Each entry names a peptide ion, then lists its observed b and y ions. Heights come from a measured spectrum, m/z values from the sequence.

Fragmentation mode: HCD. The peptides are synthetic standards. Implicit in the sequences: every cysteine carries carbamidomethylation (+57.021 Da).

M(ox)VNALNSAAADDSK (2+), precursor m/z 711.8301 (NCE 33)
147.113;14 = y1
234.145;40 = y2
247.111;77 = b2
349.172;23 = y3
361.154;50 = b3
432.191;62 = b4
464.199;29 = y4
535.236;45 = y5
606.273;59 = y6
677.310;32 = y7
764.342;49 = y8
878.385;100 = y9
991.469;64 = y10
1062.506;46 = y11
1176.549;85 = y12

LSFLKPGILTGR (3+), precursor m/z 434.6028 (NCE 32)
175.119;7 = y1
201.123;10 = b2
232.140;3 = y2
333.188;4 = y3
357.219;8 = y7²⁺
421.266;17 = y8²⁺
446.272;6 = y4
477.808;2 = y9²⁺
551.343;5 = y10²⁺
559.356;2 = y5
594.859;12 = y11²⁺
616.378;6 = y6
713.430;100 = y7
743.445;1 = b7
841.525;8 = y8
954.609;2 = y9

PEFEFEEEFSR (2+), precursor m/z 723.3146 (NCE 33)
175.119;30 = y1
227.103;100 = b2
374.171;18 = b3
409.219;11 = y3
503.214;17 = b4
538.262;16 = y4
667.305;16 = y5
796.347;30 = y6
943.416;56 = y7
1072.458;44 = y8
1219.527;79 = y9
1348.569;24 = y10

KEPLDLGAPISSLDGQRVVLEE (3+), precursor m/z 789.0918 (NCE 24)
148.060;24 = y1
277.103;24 = y2
390.187;32 = y3
412.729;1 = b8²⁺
461.256;7 = b9²⁺
489.255;6 = y4
517.798;5 = b10²⁺
561.314;4 = b11²⁺
583.309;4 = b5
588.324;2 = y5
604.830;4 = b12²⁺
661.372;5 = b13²⁺
666.344;1 = y12²⁺
696.393;4 = b6
718.885;5 = b14²⁺
744.425;5 = y6
747.396;2 = b15²⁺
753.414;3 = b7
771.412;5 = y14²⁺
824.451;21 = b8
872.484;2 = y7
889.476;16 = b17²⁺
929.505;7 = y8
939.010;31 = b18²⁺
988.544;100 = b19²⁺
1034.588;6 = b10
1044.532;19 = y9
1045.086;75 = b20²⁺
1054.565;2 = y20²⁺
1109.608;26 = b21²⁺
1121.620;2 = b11
1157.616;2 = y10
1208.652;3 = b12
1244.648;2 = y11
1331.680;2 = y12

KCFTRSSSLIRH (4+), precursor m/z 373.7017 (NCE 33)
156.077;100 = y1
156.593;1 = y2²⁺
213.135;3 = y3²⁺
269.128;5 = b4²⁺
269.677;3 = y4²⁺
312.178;18 = y2
313.193;3 = y5²⁺
352.868;1 = y9³⁺
390.695;1 = b6²⁺
401.891;2 = y10³⁺
425.262;25 = y3
434.211;3 = b7²⁺
446.243;1 = b11³⁺
455.235;4 = y11³⁺
477.727;3 = b8²⁺
528.799;15 = y9²⁺
537.249;6 = b4
538.346;5 = y4
590.811;1 = b10²⁺
602.333;12 = y10²⁺
625.378;4 = y5
712.410;1 = y6
799.442;1 = y7